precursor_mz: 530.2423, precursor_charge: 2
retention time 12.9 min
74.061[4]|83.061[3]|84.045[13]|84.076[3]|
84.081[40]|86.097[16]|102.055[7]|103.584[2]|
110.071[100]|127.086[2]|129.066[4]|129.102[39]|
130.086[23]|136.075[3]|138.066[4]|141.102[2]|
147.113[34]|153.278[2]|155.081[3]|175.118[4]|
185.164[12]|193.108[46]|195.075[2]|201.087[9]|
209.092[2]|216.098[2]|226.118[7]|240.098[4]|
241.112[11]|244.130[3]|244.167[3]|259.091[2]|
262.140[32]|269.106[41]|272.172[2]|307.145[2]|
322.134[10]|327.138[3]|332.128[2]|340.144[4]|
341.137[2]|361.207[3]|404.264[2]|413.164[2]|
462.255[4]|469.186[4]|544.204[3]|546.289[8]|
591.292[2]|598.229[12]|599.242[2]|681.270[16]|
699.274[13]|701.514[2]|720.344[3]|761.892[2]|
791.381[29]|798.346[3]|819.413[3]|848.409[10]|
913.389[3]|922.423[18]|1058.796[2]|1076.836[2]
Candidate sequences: {"HMAEETVDK": "very strong"}
Precursor mass error: -0.2 ppm
Explained intensity: 73%
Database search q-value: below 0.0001
Species: Mytilus edulis
Order not shown by the fragments: none
Matched peaks:
- 147.113: y1
- 262.140: y2
- 361.207: y3
- 462.255: y4
- 591.292: y5
- 720.344: y6
- 791.381: y7
- 922.423: y8
- 269.106: b2
- 340.144: b3
- 469.186: b4
- 598.229: b5
- 699.274: b6
- 798.346: b7
- 129.102: y1-18
- 130.086: y1-17
- 244.130: y2-18
- 322.134: b3-18
- 681.270: b6-18
- 341.137: b6-18^2
- 241.112: a2
- 201.087: internal AE
- 259.091: internal EE
- 332.128: internal MAE
- 74.061: immonium T
- 84.045: immonium E-18
- 84.081: immonium K-17
- 102.055: immonium E
- 110.071: immonium H

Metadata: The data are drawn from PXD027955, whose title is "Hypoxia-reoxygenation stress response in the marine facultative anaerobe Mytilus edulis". Sample source (organism): Mytilus edulis. Protein cleavage by trypsin. Note that the instrument was Q Exactive.